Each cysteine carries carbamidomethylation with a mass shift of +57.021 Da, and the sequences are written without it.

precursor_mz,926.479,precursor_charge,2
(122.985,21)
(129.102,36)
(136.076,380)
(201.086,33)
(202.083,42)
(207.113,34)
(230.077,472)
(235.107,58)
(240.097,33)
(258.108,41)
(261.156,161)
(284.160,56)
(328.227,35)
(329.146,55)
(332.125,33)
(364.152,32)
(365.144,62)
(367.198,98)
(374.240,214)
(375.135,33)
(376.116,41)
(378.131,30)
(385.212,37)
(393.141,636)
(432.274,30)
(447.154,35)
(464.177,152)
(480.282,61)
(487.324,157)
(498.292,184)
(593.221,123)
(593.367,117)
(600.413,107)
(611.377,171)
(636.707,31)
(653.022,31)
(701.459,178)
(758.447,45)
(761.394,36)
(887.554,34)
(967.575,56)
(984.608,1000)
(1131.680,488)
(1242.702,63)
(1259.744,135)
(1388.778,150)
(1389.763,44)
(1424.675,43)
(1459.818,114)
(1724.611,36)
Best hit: NDYAEQFPSVTLILNK
Assignment confidence: very strong, 99%
Formula: C84H130N20O27; Calculated mass: 1850.9414 Da; Share of listed intensity explained: 89%; Bonds covered: 12 of 15; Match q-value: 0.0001
Peak assignments:
- y1-18, 129.10
- immonium Y, 136.08
- int. AE, 201.09
- a2, 202.08
- int. YA-28, 207.11
- b2, 230.08
- int. YA, 235.11
- int. EQ-18, 240.10
- int. EQ, 258.11
- y2, 261.16
- int. PSV, 284.16
- int. AEQ, 329.15
- int. YAE, 364.15
- a3, 365.14
- y3, 374.24
- b3-17, 376.12
- int. PSVT, 385.21
- b3, 393.14
- b4-17, 447.15
- b4, 464.18
- y4, 487.32
- int. PSVTL, 498.29
- b5, 593.22
- y5, 600.41
- int. PSVTLI, 611.38
- y6, 701.46
- y8, 887.55
- y9-17, 967.58
- y9, 984.61
- y10, 1131.68
- y11-17, 1242.70
- y11, 1259.74
- y12, 1388.78
- y13, 1459.82

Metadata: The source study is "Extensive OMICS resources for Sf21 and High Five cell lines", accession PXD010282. Species in the dataset: Spodoptera frugiperda and Trichoplusia ni. Protein cleavage by trypsin. These are deconvoluted peaks, so an ion of higher charge, the precursor included, can appear at its 1+ m/z.